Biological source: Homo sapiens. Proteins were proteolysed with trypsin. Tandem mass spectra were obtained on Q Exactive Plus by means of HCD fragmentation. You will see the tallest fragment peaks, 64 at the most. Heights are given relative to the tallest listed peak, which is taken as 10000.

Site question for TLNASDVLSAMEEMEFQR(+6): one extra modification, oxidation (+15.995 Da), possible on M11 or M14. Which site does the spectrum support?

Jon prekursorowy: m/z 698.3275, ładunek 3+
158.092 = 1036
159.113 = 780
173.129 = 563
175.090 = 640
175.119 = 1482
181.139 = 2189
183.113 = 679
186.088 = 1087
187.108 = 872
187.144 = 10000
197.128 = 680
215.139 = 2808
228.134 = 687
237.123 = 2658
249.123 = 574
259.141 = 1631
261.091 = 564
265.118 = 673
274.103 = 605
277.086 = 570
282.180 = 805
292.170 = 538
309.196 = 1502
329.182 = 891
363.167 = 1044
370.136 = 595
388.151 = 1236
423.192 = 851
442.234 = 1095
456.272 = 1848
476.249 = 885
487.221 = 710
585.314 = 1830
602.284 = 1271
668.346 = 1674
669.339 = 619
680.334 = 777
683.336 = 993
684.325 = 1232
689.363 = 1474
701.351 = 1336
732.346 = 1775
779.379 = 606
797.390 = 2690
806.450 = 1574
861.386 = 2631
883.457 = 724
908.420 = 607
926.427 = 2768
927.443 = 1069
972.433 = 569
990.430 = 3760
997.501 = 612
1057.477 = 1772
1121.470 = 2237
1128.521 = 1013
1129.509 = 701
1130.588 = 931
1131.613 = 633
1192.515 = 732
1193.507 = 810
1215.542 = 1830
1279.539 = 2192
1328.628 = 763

Site assignment: M14 (TLNASDVLSAMEEM(ox)EFQR(+6)). A fit to y5 at 732.346, y6 at 861.386 and y7 at 990.430 is obtained with M14 and not with M11.

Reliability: almost certain
Ions assigned:
  158.092 int(NA-CO)
  181.139 y1
  186.088 int(NA)
  187.144 a2
  197.128 b2-H2O
  215.139 b2
  228.134 int(LN)
  261.091 int(ME)
  274.103 int(ASD)
  277.086 int(EM(ox))
  292.170 y2-NH3
  309.196 y2
  329.182 b3
  456.272 y3
  585.314 y4
  602.284 b6
  668.346 y5-CH4SO
  683.336 b7-H2O
  684.325 b7-NH3
  701.351 b7
  732.346 y5
  797.390 y6-CH4SO
  861.386 y6
  883.457 b9-H2O
  926.427 y7-CH4SO
  972.433 y7-H2O
  990.430 y7
  1057.477 y8-CH4SO
  1121.470 y8
  1192.515 y9
  1215.542 b12-NH3
  1279.539 y10
  1328.628 y11-CH4SO